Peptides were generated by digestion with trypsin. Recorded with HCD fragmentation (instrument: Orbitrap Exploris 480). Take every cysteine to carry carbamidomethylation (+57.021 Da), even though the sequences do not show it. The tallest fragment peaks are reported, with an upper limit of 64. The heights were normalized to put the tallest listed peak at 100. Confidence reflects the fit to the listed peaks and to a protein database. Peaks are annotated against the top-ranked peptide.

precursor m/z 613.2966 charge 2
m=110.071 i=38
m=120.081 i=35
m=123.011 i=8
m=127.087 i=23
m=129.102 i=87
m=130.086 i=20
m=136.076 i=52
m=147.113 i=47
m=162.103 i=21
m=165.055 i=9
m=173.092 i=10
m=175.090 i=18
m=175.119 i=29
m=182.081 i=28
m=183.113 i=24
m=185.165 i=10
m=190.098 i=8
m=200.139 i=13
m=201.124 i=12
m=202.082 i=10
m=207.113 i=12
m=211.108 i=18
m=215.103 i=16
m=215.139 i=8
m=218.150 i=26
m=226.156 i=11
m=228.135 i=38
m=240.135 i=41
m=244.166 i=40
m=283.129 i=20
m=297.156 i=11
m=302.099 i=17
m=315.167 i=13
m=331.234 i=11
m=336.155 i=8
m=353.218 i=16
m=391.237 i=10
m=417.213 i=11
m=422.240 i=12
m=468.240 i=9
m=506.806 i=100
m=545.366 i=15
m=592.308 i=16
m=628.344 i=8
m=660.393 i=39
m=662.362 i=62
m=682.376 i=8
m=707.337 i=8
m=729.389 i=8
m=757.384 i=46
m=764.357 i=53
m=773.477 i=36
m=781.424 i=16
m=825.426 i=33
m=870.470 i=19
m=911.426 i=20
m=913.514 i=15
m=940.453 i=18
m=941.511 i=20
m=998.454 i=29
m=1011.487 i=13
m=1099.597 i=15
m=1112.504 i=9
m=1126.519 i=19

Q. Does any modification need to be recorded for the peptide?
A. Negative.

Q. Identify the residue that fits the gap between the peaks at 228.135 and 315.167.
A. The interval measures 87.032 and matches serine (S), residue mass 87.032.

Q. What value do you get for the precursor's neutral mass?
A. 1224.579 Da, calculated as (m/z − 1.00728) × 2.

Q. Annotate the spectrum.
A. 120.081 [Imm-F]; 129.102 [y1-H2O]; 130.086 [y1-NH3]; 147.113 [y1]; 200.139 [a2]; 211.108 [b2-NH3]; 226.156 [y2-H2O]; 228.135 [b2]; 244.166 [y2]; 297.156 [b3-H2O]; 315.167 [b3]; 391.237 [y3]; 592.308 [y5]; 707.337 [y6]; 764.357 [y7]; 911.426 [y8]; 998.454 [y9]; 1112.504 [y10]

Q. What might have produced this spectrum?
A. LNSFGDSNFPK
Reliability: very high